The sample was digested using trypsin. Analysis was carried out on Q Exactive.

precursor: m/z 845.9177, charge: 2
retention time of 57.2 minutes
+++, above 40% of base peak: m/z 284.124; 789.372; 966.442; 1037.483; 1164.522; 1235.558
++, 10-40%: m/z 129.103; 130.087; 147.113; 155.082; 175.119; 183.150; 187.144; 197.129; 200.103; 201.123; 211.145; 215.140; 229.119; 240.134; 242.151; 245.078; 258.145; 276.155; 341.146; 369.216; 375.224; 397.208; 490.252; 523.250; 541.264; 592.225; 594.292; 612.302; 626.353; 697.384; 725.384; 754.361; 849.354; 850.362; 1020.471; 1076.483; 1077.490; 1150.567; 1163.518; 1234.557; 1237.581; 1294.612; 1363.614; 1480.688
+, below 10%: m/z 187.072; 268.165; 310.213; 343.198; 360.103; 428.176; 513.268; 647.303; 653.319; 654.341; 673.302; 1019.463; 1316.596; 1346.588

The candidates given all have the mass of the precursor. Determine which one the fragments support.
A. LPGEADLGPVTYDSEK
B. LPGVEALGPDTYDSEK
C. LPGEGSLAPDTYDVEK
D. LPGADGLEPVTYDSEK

C, namely LPGEGSLAPDTYDVEK. Matched b and y ions by option: 9 for A, 6 for B, 20 for C and 7 for D.

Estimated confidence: good
Ions assigned: 147.113 (y1); 276.155 (y2); 375.224 (y3); 490.252 (y4); 653.319 (y5); 754.361 (y6); 966.442 (y8); 1037.483 (y9); 1150.567 (y10); 1237.581 (y11); 1294.612 (y12); 1480.688 (y14); 789.372 (y15^2+); 211.145 (b2); 268.165 (b3); 397.208 (b4); 541.264 (b6); 654.341 (b7); 725.384 (b8); 1316.596 (b13); 129.103 (y1-H2O); 130.087 (y1-NH3); 258.145 (y2-H2O); 1019.463 (y9-H2O); 523.250 (b6-H2O); 183.150 (a2); 369.216 (a4); 513.268 (a6); 626.353 (a7); 697.384 (a8); 155.082 (internal PG); 187.072 (internal GE); 201.123 (internal SL); 229.119 (internal VE); 284.124 (internal PGE); 341.146 (internal PGEG); 428.176 (internal PGEGS); 592.225 (internal PDTYD)